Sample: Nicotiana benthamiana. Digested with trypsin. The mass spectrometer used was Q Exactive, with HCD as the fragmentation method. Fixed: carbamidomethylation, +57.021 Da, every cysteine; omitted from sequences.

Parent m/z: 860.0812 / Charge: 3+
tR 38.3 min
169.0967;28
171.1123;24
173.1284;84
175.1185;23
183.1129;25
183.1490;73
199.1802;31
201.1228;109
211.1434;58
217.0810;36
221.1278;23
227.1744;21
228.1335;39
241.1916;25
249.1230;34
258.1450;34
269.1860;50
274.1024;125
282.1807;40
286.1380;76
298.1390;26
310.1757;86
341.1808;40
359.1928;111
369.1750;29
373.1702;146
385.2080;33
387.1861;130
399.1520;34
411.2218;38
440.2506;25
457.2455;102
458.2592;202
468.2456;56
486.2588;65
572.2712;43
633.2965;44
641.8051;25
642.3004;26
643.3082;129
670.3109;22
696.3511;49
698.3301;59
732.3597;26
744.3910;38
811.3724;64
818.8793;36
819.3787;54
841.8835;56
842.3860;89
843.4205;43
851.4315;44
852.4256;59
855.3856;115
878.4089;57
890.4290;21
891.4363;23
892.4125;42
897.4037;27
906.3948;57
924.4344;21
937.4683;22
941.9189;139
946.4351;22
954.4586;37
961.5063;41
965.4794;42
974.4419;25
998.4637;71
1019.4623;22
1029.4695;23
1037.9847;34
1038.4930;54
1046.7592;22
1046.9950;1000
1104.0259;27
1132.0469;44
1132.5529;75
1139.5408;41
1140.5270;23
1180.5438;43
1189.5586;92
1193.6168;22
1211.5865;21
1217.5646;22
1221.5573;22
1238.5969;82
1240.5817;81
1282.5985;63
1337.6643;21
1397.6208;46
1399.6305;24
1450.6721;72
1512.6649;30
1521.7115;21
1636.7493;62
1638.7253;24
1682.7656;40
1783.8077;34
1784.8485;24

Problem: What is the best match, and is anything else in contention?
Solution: VTDGLPLAEGLDDGRDVPDADFYK
How sure: 0.99

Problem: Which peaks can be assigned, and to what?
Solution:
y19 2+	1046.9950
a5	458.2592
b4	373.1702
y17 2+	941.9189
internal TDGL	387.1861
y5	643.3082
internal TDG	274.1024
y7	855.3856
b2	201.1228
y3	457.2455
y22 2+	1189.5586
y15 2+ M+1	842.3860
y2	310.1757
a2	173.1284
internal DGL	286.1380
y21 2+ M+1	1132.5529
internal LP-CO	183.1490
y18 2+	998.4637
b5	486.2588
y11	1282.5985
internal LP	211.1434
y16 2+	906.3948
y15 2+	841.8835
b5-H2O	468.2456
y19-NH3 2+	1038.4930
y12	1397.6208
y11-NH3 2+	633.2965
y21 2+	1132.0469
y22-H2O 2+	1180.5438
y4	572.2712
y15	1682.7656
internal PLA	282.1807
internal PLAE	411.2218
y8	954.4586
internal TD	217.0810
internal PDAD	399.1520
y19-H2O 2+	1037.9847
y13	1512.6649
y16-H2O 2+	897.4037
b3-H2O	298.1390
b2-H2O	183.1129
y11 2+	641.8051
internal GL	171.1123